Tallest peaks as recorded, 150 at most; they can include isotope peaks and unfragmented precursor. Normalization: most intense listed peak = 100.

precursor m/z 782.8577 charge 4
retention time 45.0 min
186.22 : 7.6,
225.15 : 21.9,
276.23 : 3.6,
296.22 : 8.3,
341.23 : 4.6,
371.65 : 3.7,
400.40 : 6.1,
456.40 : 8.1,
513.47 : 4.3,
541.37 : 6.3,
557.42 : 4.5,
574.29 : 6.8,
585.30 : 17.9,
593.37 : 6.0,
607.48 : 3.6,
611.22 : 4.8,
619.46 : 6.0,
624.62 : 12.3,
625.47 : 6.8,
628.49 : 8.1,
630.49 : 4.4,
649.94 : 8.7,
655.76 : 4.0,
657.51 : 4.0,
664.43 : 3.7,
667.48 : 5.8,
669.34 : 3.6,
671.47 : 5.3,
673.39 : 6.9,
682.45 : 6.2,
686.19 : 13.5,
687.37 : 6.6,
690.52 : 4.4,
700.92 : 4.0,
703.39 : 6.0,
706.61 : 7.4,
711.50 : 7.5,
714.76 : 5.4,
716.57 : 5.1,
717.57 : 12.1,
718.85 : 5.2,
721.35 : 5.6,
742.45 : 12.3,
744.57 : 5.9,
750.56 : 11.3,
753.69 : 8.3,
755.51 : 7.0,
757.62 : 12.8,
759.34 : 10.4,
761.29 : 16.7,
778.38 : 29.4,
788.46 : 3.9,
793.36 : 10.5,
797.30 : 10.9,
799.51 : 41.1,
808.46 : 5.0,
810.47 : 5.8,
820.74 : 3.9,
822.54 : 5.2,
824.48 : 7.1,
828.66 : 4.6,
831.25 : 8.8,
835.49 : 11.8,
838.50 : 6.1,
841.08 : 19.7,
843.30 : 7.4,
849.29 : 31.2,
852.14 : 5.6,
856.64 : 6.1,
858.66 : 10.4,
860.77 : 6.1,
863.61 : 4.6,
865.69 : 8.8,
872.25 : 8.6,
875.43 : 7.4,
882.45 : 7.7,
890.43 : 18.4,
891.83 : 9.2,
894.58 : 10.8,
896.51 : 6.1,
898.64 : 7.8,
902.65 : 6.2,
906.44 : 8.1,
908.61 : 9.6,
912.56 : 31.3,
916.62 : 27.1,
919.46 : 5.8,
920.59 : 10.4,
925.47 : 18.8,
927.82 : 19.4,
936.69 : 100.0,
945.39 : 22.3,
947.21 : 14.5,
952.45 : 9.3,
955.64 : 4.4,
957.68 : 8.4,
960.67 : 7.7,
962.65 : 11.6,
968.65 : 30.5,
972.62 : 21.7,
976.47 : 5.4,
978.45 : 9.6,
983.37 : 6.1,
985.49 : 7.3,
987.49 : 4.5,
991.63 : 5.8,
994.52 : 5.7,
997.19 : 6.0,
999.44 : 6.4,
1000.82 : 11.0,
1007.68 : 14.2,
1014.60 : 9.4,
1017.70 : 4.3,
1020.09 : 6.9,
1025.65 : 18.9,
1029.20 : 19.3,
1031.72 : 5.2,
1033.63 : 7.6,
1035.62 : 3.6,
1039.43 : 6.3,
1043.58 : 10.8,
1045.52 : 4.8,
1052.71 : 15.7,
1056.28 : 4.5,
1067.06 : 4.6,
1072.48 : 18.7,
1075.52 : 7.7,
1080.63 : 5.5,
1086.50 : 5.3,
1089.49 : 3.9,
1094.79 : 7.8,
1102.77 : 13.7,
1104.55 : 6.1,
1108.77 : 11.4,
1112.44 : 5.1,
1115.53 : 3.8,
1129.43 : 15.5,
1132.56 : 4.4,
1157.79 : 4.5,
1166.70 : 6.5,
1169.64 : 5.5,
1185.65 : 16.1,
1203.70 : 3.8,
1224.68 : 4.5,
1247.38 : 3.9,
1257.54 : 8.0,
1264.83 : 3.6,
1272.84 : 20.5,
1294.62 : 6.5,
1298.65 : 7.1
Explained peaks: 276.23 [y2] | 541.37 [y4] | 628.49 [y5] | 742.45 [y6] | 799.51 [y7] | 912.56 [y8] | 1025.65 [y9] | 1185.65 [y10] | 649.94 [y11 2+] | 831.25 [y14 2+] | 936.69 [y17 2+] | 1000.82 [y18 2+] | 1029.20 [y19 2+] | 1102.77 [y20 2+] | 1272.84 [y23 2+] | 225.15 [b2] | 296.22 [b3] | 585.30 [b5] | 797.30 [b7] | 925.47 [b8] | 1072.48 [b9] | 1129.43 [b10] | 1257.54 [b11] | 858.66 [b16 2+] | 972.62 [b18 2+] | 1052.71 [b19 2+] | 1294.62 [b24 2+] | 894.58 [y8-H2O] | 1112.44 [b10-NH3] | 1043.58 [b19-H2O 2+]
Proposed peptide: SHAC(+57.02)EPDQFGKPGGC(+57.02)SDIC(+57.02)LLGNSHKTR
Chance of being right: 0.99
Alternative assignments: none found
Formula: C128H202N42O44S3
Theoretical neutral mass: 3127.4022 Da
Precursor mass error: -0.2 ppm
Residues the ladder does not order: S1-H2, C4-E5, P6-D7, P12-G14, C15-S16, H25-K26, T27-R28

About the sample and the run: Sample species: Pogona vitticeps. Peptides were generated by digestion with trypsin. Note that the instrument was Orbitrap Fusion Lumos. Fragment masses are of low resolution, good to about 0.5 m/z.